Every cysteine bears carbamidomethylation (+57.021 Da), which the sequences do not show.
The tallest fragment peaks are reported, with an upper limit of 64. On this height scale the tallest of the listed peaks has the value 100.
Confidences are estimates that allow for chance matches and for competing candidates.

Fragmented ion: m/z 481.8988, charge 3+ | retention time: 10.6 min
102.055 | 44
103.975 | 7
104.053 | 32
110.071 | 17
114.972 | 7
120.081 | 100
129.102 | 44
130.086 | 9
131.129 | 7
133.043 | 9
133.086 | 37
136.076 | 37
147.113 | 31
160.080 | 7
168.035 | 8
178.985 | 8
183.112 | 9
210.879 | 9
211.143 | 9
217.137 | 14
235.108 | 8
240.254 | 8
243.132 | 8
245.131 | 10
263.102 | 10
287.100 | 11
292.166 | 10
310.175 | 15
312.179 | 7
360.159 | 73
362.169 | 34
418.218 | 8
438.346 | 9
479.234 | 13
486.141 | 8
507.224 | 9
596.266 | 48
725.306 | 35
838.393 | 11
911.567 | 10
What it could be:
1. MLDFVLEGDNYK, probability 99%
Formula: C65H98N14O21S; Calculated monoisotopic mass: 1442.6752 Da; Explained intensity: 77%; Precursor neutral mass: 1442.675 Da; Order not fixed by the main ion series: M1-L2, G8-N10
Peak annotations:
mz,ion
102.055,immonium E
104.053,immonium M
120.081,immonium F
129.102,y(1)-H2O
130.086,y(1)-NH3
136.076,immonium Y
147.113,y(1)
217.137,a(2)
235.108,int(DF-CO)
243.132,int(LE)
245.131,b(2)
263.102,int(DF)
287.100,int(GDN)
292.166,y(2)-H2O
310.175,y(2)
360.159,b(3)
362.169,int(DFV)
479.234,a(4)
507.224,b(4)
596.266,y(5)
725.306,y(6)
838.393,y(7)

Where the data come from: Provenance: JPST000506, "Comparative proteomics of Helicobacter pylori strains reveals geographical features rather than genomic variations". The sample: organism: Helicobacter pylori. Proteins were digested with trypsin.